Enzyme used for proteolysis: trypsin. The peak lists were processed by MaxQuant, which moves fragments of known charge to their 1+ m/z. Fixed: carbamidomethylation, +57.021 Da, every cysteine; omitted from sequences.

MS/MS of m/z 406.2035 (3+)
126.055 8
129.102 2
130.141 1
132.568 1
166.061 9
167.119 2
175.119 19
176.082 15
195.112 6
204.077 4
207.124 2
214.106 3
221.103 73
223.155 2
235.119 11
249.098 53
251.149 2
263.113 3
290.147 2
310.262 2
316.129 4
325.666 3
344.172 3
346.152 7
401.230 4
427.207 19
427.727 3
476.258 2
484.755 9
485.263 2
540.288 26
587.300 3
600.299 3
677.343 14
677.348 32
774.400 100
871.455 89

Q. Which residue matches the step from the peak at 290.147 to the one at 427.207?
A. A gap of 137.060 fits histidine (H), residue mass 137.059.

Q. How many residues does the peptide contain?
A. 10 amino acid residues.

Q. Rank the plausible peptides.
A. (-17.03)-QHPPPHLHDR
Probability: 99%

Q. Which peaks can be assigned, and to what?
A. 175.119 = y1; 290.147 = y2; 427.207 = y3; 214.106 = y3^2; 540.288 = y4; 677.348 = y5; 774.400 = y6; 871.455 = y7; 484.755 = y8^2; 249.098 = b2; 346.152 = b3; 221.103 = a2; 167.119 = internal PP-CO; 195.112 = internal PP; 207.124 = internal HP-CO; 223.155 = internal HL-CO; 235.119 = internal HP; 251.149 = internal HL; 485.263 = internal PHLH

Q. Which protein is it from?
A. Pre-mRNA 3'-end-processing factor FIP1 (LOC113492887, A0A7E5VDM3, Trichoplusia ni), residues 384 to 393.

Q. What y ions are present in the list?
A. y1, y2, y3, y4, y5, y6, y7 and y8.

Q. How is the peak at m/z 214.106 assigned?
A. The signal at m/z 214.106 corresponds to y3^2, namely the last 3 residues (HDR), charge 2+.